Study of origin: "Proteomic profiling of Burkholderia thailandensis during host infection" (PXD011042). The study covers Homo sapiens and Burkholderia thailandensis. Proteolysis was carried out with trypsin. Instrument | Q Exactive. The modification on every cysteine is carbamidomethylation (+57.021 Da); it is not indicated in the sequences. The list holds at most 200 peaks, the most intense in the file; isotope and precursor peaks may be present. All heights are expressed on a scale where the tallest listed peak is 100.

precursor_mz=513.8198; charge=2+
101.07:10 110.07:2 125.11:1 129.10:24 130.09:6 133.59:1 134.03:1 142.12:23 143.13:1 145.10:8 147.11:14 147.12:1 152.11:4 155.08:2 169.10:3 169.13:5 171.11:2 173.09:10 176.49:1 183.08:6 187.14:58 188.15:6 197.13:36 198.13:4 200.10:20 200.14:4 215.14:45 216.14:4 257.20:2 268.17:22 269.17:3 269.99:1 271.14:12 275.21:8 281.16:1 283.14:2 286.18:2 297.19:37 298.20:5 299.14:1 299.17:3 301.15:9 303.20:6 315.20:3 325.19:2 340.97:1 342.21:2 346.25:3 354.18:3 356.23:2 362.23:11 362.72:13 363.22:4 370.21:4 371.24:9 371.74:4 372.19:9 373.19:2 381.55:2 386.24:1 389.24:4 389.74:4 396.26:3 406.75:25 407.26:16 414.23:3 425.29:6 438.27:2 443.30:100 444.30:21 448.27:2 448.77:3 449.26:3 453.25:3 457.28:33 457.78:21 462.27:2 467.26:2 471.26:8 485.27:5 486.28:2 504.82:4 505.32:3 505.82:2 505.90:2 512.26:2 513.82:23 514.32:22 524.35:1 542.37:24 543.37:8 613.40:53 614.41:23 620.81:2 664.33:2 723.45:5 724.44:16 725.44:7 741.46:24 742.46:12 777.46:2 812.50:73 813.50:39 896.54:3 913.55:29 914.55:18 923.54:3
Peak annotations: imm Q = 101.07, y1-H2O = 129.10, y1-NH3 = 130.09, internal-TA-CO = 145.10, y1 = 147.11, internal-TA-H2O = 155.08, internal-PA = 169.10, internal-AV = 171.11, internal-TA = 173.09, a2 = 187.14, a2 M+1 = 188.15, b2-H2O = 197.13, b2-H2O M+1 = 198.13, internal-AQ = 200.10, internal-AK = 200.14, b2 = 215.14, b2 M+1 = 216.14, y2-H2O = 257.20, b3-H2O = 268.17, b3-H2O M+1 = 269.17, internal-AQA = 271.14, y2 = 275.21, internal-TAQ-H2O = 283.14, b3 = 286.18, internal-PAK = 297.19, internal-PAK M+1 = 298.20, internal-QAV = 299.17, internal-TAQ = 301.15, y3 = 346.25, y7-NH3²⁺ = 362.72, y7-NH3²⁺ M+1 = 363.22, internal-AQAV = 370.21, y7²⁺ = 371.24, y7²⁺ M+1 = 371.74, internal-TAQA = 372.19, internal-TAQA M+1 = 373.19, a4 = 386.24, internal-VPAK = 396.26, y8²⁺ = 406.75, y8²⁺ M+1 = 407.26, b4 = 414.23, y4-H2O = 425.29, y4 = 443.30, y4 M+1 = 444.30, y9-H2O²⁺ = 448.27, y9-NH3²⁺ = 448.77, y9²⁺ = 457.28, y9²⁺ M+1 = 457.78, b5-H2O = 467.26, b5 = 485.27, b5 M+1 = 486.28, prec-H2O²⁺ = 504.82, prec-H2O²⁺ M+1 = 505.32, prec-H2O²⁺ M+2 = 505.82, prec²⁺ = 513.82, prec²⁺ M+1 = 514.32, y5 = 542.37, y5 M+1 = 543.37, y6 = 613.40, y6 M+1 = 614.41, y7-NH3 = 724.44, y7-NH3 M+1 = 725.44, y7 = 741.46, y7 M+1 = 742.46, y8 = 812.50, y8 M+1 = 813.50, y9 = 913.55, y9 M+1 = 914.55
Suggested sequence: ITAQAVPAKK
Posterior probability: 99%
Calculated mass: 1025.6233 Da
Intensity explained: 89%
Cleavages seen: 9 of 9
Taxon: Burkholderia thailandensis
Precursor neutral mass: 1025.625 Da
Order taken from the database: none